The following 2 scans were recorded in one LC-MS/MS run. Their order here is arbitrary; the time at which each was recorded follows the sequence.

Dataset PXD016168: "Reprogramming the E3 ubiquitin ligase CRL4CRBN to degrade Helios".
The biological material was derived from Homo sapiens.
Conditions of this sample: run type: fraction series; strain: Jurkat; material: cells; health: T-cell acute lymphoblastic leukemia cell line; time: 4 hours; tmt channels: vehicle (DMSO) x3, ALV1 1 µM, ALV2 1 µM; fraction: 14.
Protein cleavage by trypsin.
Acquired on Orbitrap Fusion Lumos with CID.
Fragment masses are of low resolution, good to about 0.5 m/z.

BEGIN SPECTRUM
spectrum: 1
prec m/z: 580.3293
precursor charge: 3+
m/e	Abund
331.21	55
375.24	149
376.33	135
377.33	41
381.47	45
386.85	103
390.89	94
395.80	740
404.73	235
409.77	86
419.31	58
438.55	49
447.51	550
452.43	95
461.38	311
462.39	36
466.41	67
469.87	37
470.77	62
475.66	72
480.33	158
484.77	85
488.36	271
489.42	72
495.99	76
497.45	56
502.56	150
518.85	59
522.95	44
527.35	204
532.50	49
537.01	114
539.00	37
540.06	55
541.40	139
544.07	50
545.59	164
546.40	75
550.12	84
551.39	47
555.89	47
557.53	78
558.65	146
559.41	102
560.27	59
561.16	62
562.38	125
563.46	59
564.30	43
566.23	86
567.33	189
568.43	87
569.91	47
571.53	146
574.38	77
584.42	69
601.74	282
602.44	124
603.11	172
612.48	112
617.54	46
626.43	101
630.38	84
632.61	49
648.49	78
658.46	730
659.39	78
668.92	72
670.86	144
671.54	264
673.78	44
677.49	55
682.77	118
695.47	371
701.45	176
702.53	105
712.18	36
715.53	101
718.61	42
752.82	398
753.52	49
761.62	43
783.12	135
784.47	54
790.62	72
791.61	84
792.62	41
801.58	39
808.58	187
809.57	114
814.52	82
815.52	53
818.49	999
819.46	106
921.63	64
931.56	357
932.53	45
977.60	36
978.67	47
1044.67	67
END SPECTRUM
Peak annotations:
  375.24 y3
  488.36 y4
  658.46 y6
  818.49 y7
  409.77 y7(2+)
  931.56 y8
  466.41 y8(2+)
  1044.67 y9
  522.95 y9(2+)
  701.45 y10(2+)
  695.47 b4
  808.58 b5
  921.63 b6
  461.38 b6(2+)
  541.40 b7(2+)
  569.91 b8(2+)
  626.43 b9(2+)
  783.12 b12(2+)
  584.42 y5-17
  677.49 b4-18
  452.43 b6-18(2+)
  489.42 y4 13C
  659.39 y6 13C
  809.57 b5 13C
  819.46 y7 13C
  932.53 y8 13C
Peptide call: SYSK[+229.1629]LLC[+57.0215]GLLAER [99%]
Elution time: 158.2 minutes

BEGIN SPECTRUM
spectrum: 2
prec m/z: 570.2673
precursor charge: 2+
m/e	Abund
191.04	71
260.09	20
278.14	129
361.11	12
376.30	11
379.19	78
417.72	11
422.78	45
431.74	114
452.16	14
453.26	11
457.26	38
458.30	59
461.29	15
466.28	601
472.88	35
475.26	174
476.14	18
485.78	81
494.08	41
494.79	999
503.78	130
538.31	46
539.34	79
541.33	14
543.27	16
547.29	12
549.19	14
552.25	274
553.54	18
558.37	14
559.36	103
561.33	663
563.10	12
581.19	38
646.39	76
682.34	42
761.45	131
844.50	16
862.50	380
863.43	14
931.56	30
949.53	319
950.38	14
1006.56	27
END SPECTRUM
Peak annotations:
  191.04 y2
  278.14 y3
  379.19 y4
  494.08 y5
  581.19 y6
  682.34 y7
  458.30 b2
  559.36 b3
  646.39 b4
  761.45 b5
  862.50 b6
  949.53 b7
  1006.56 b8
  844.50 b6-18
  931.56 b7-18
  561.33 precursor-18(2+)
  863.43 b6 13C
  950.38 b7 13C
Peptide call: [+229.1629]-DITSDTSGD [99%]
Elution time: 20.6 minutes